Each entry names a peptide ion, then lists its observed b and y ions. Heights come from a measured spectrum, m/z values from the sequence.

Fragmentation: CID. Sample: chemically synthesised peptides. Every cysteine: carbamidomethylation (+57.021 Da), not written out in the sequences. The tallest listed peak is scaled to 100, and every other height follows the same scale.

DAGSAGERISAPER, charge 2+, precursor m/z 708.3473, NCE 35
401.214 3 y3
414.738 6 y7++
472.251 2 y4
543.289 2 y10++
559.283 4 y5
586.805 1 y11++
615.315 2 y12++
650.834 100 y13++
672.367 5 y6
744.327 2 b8
944.443 2 b10
1015.480 7 b11
1172.602 2 y11
1241.576 9 b13

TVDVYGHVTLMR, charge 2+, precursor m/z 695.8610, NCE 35
201.123 2 b2
306.159 4 y2
316.150 26 b3
378.713 5 y6++
407.224 4 y7++
415.219 13 b4
419.243 6 y3
488.755 13 y8++
520.291 28 y4
538.289 27 y9++
578.282 5 b5
595.803 100 y10++
608.805 1 b11++
619.360 24 y5
635.304 2 b6
645.337 8 y11++
756.419 31 y6
772.362 16 b7
813.440 91 y7
871.431 18 b8
972.479 6 b9
976.503 96 y8
1075.572 11 y9
1085.563 3 b10
1190.599 32 y10
1216.603 8 b11

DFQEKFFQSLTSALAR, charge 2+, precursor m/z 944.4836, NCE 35
359.240 3 y3
391.161 4 b3
430.277 3 y4
517.309 8 y5
520.204 10 b4
618.357 17 y6
635.809 2 b10++
648.299 3 b5
684.885 14 y12++
731.441 12 y7
749.407 10 y13++
765.367 2 b13++
795.367 24 b6
813.436 7 y14++
818.473 37 y8
821.909 3 b14++
857.428 1 b15++
886.970 53 y15++
946.532 3 y9
1070.494 8 b8
1093.600 80 y10
1157.526 3 b9
1240.668 100 y11
1270.610 5 b10
1368.763 19 y12
1371.658 3 b11
1458.690 2 b12
1497.806 11 y13
1529.727 2 b13
1625.865 1 y14
1642.811 3 b14
1713.848 3 b15

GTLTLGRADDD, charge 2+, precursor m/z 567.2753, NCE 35
249.072 14 y2
272.160 2 b3
324.633 2 y6++
364.099 4 y3
373.208 14 b4
431.699 4 y8++
435.136 12 y4
486.292 27 b5
488.241 33 y9++
500.757 43 b10++
538.765 67 y10++
543.314 10 b6
591.237 8 y5
648.258 100 y6
699.415 16 b7
761.342 39 y7
770.452 12 b8
862.390 35 y8
885.479 18 b9
975.474 6 y9